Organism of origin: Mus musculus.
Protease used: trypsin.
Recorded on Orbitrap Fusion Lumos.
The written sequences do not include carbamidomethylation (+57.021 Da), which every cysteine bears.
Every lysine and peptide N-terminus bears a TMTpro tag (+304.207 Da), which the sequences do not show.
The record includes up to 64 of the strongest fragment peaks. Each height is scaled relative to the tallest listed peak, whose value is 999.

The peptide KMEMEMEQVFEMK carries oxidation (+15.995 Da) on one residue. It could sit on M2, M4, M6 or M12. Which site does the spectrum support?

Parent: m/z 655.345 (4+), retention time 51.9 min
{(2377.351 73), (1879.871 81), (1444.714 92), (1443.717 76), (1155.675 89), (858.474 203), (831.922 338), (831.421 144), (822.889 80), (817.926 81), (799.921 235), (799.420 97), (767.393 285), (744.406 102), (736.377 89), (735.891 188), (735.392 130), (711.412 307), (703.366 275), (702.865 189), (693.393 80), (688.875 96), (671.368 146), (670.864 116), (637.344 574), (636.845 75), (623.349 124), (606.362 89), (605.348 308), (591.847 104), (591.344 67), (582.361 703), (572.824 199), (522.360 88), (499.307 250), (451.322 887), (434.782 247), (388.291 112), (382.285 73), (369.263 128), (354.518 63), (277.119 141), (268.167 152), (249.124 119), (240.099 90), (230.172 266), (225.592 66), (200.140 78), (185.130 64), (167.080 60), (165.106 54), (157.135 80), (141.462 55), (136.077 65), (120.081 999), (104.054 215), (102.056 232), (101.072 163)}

The ion evidence from b(2)++ at 434.782 and b(3)++ at 499.307 matches a modified M4 and not a modification on M2. Judged by b(4)++ at 572.824 and b(5)++ at 637.344, the fit is to M4 and not to M6. Localization to M4 is in line with y(2)+ at 582.361, b(5)++ at 637.344 and y(3)+ at 711.412; localization to M12 is not. The site of modification is M4; the peptide is KMEM(+15.99)EMEQVFEMK.

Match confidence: near certain, 99%
Ions assigned:
101.072 Q immonium
102.056 E immonium
104.054 M immonium
120.081 F immonium
249.124 int FE-CO
277.119 int FE
369.263 b(1)++
434.782 b(2)++
451.322 y(1)+
499.307 b(3)++
572.824 b(4)++
582.361 y(2)+
637.344 b(5)++
693.393 y(3)-H2O+
702.865 b(6)++
703.366 b(6)++ isotope
711.412 y(3)+
767.393 b(7)++
831.421 b(8)++
858.474 y(4)+